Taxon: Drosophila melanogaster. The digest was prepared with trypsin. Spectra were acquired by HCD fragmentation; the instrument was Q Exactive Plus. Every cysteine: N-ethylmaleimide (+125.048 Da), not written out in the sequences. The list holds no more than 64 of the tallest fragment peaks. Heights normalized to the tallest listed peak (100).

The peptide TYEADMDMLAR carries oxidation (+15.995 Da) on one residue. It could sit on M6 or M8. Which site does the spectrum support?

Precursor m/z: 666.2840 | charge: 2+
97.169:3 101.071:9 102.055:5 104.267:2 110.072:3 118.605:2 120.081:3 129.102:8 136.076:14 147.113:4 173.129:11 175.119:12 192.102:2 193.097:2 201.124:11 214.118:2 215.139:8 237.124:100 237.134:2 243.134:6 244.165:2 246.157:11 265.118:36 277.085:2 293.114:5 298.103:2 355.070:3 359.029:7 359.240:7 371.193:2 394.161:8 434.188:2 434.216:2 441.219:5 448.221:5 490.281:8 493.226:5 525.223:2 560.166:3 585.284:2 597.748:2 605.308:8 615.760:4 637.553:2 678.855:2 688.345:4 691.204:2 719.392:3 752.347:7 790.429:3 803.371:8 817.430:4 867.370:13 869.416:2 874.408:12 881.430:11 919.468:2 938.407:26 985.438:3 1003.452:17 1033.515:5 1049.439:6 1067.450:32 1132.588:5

M6 fits y4 at 490.281 and y5 at 605.308; the alternative, M8, fails to. TYEADM[+15.9949]DMLAR, modified at M6.

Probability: 0.99
Ions assigned: [(102.055, "imm. E"), (136.076, "imm. Y"), (175.119, "y1"), (237.124, "a2"), (246.157, "y2"), (265.118, "b2"), (293.114, "internal-YE"), (359.240, "y3"), (394.161, "b3"), (434.188, "y7(2+)"), (490.281, "y4"), (525.223, "y9-H2O(2+)"), (605.308, "y5"), (615.760, "y10(2+)"), (688.345, "y6-CH4SO"), (752.347, "y6"), (803.371, "y7-CH4SO"), (867.370, "y7"), (874.408, "y8-CH4SO"), (938.407, "y8"), (1003.452, "y9-CH4SO"), (1049.439, "y9-H2O"), (1067.450, "y9")]
Probably co-isolated: TVVNEAATLDTAK/2 at m/z 666.85, with y1 147.113, b2 201.124, y7 719.392, y8 790.429, y9 919.468, y10 1033.515, y11 1132.588